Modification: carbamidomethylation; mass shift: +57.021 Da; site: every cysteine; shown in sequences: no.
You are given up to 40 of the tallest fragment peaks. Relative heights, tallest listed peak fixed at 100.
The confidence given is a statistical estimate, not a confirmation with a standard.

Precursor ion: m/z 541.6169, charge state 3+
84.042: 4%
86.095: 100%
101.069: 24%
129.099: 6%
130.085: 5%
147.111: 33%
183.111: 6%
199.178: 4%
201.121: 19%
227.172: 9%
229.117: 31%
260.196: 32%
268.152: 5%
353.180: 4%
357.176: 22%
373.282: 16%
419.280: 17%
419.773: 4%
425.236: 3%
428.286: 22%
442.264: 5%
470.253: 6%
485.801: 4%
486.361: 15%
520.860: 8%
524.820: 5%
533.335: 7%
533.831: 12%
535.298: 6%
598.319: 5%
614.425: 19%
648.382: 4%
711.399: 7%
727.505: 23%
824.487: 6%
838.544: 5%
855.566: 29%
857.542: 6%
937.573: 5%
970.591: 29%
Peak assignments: 535.298 -> y(5); 268.152 -> y(5)++; 648.382 -> y(6) +L; 86.095 -> Imm-L/I
Ranking:
  GVYETPGGTILFAAAR	low
Probably mixed in: LDQLQLLLK (2+), giving 147.111 -> y(1); 229.117 -> b(2); 260.196 -> y(2); 357.176 -> b(3); 373.282 -> y(3); 486.361 -> y(4); 598.319 -> b(5); 614.425 -> y(5); 711.399 -> b(6); 727.505 -> y(6); 824.487 -> b(7); 855.566 -> y(7); 937.573 -> b(8); 970.591 -> y(8)

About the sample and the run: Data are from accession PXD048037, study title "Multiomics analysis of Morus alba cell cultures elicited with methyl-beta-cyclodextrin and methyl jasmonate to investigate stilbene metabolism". The specimen is from Morus alba. Conditions of this sample: material: suspension culture cells; extract: total protein, phenol extraction, tryptic digest. Digest: trypsin. Tandem mass spectra were obtained on 6550 iFunnel Q-TOF LC/MS by means of CID fragmentation.